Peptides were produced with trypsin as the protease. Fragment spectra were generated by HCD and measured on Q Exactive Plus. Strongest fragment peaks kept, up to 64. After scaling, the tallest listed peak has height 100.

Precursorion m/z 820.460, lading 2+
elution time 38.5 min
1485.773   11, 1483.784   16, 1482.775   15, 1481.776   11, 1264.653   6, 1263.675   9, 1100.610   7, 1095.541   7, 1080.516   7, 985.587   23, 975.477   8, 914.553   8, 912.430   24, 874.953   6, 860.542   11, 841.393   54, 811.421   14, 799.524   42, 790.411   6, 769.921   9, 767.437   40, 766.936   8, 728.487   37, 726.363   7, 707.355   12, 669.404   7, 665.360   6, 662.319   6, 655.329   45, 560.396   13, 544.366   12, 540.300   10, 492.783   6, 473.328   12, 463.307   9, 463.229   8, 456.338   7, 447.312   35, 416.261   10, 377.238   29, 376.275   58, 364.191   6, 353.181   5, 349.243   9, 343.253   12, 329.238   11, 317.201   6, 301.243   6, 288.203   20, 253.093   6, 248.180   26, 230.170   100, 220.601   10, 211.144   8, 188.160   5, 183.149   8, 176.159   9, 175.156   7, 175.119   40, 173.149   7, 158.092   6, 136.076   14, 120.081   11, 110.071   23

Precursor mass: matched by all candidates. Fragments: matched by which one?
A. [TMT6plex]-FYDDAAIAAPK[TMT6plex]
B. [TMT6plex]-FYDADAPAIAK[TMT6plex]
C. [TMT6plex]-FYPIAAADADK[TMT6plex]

Answer: B ([TMT6plex]-FYDADAPAIAK[TMT6plex]).

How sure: 99%
Peak assignments: y1 +K[TMT6plex] (376.275); y2 +A (447.312); y3 +I (560.396); y5 +PA (728.487); y6 +A (799.524); y7 +D (914.553); y8 +A (985.587); y9 +D (1100.610); y10 +Y (1263.675); b1 +[TMT6plex]-F (377.238); b2 +Y (540.300); b3 +D (655.329); b4 +A (726.363); b5 +D (841.393); b6 +A (912.430); b8 +PA (1080.516); a1 (349.243); F immonium (120.081); Y immonium (136.076); tag ion (230.170)